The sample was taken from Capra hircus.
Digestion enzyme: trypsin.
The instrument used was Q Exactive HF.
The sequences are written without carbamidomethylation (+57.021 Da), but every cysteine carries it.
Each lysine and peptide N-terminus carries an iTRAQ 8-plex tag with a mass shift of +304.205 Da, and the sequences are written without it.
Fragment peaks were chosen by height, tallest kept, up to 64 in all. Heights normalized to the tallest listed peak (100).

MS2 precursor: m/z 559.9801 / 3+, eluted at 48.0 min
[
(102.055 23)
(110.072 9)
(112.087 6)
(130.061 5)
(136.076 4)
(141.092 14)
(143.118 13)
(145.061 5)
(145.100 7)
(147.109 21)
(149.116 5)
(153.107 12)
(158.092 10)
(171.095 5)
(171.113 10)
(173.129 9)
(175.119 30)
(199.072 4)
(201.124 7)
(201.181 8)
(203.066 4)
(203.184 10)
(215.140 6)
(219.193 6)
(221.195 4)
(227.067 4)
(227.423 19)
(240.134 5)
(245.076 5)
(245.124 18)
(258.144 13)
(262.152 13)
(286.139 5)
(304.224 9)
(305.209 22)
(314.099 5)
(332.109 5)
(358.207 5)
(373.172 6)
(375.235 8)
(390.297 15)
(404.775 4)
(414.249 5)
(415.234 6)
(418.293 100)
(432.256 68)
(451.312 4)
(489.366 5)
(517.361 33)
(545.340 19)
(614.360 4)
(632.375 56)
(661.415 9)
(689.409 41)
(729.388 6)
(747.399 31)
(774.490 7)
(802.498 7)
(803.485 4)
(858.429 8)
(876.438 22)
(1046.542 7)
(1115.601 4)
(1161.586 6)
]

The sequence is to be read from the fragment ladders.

At charge 3+, a precursor m/z of 559.9801 gives a neutral mass of 1676.918 Da.

y ions read from the C-terminal end; the starting point is water plus a proton (19.018):
y1 175.119: +156.101 = R
y2 262.152: +87.033 = S
y3 375.235: +113.083 = L/I
y4 432.256: +57.021 = G
y5 545.340: +113.084 = L/I
y6 632.375: +87.035 = S
y7 747.399: +115.024 = D
y8 876.438: +129.039 = E
y10 1046.542: +170.104 = a gap that could be A + V, or G + L/I
y11 1161.586: +115.044 = a mass that would fit D
Gap between the last y ion and the whole peptide (MH+): 516.34 = a gap that could be L/I + V, after taking off the terminal +304.21

b series, read from the N-terminus, starting from a proton (1.007):
b1 418.293: +417.286 = L/I with the terminal +304.21
b2 517.361: +99.068 = V
b4 689.409: +172.048 = a gap that could be D + G
b5 802.498: +113.089 = L/I

The complement of y 1046.542 lies 57.02 from b 689.409: G

These steps get as far as LV(115.044 Da)GLEDSLGLSR, leaving the gaps open. I and L are not distinguished.

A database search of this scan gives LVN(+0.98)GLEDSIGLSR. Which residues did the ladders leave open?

115.044 = N(+0.98) (calculated 115.027)
Whole peptide: calculated 1676.925 Da, measured 1676.918.

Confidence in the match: confident, 98%
Assigned peaks: {"102.055": "Imm-E", "112.087": "Imm-R-NH3", "143.118": "internal-GL-CO", "158.092": "y1-NH3", "171.113": "internal-GL", "173.129": "internal-SI-CO", "175.119": "y1", "201.124": "internal-SI", "203.066": "internal-DS", "227.067": "internal-ED-H2O", "240.134": "internal-SIG-H2O", "245.076": "internal-ED", "245.124": "y2-NH3", "258.144": "internal-SIG", "262.152": "y2", "286.139": "internal-N(+0.98)GL", "314.099": "internal-EDS-H2O", "332.109": "internal-EDS", "358.207": "y3-NH3", "373.172": "internal-DSIG", "375.235": "y3", "390.297": "a1", "414.249": "y4-H2O", "415.234": "y4-NH3", "418.293": "b1", "432.256": "y4", "489.366": "a2", "517.361": "b2", "545.340": "y5", "614.360": "y6-H2O", "632.375": "y6", "661.415": "a4", "689.409": "b4", "729.388": "y7-H2O", "747.399": "y7", "802.498": "b5", "858.429": "y8-H2O", "876.438": "y8", "1046.542": "y10", "1115.601": "b8-H2O", "1161.586": "y11"}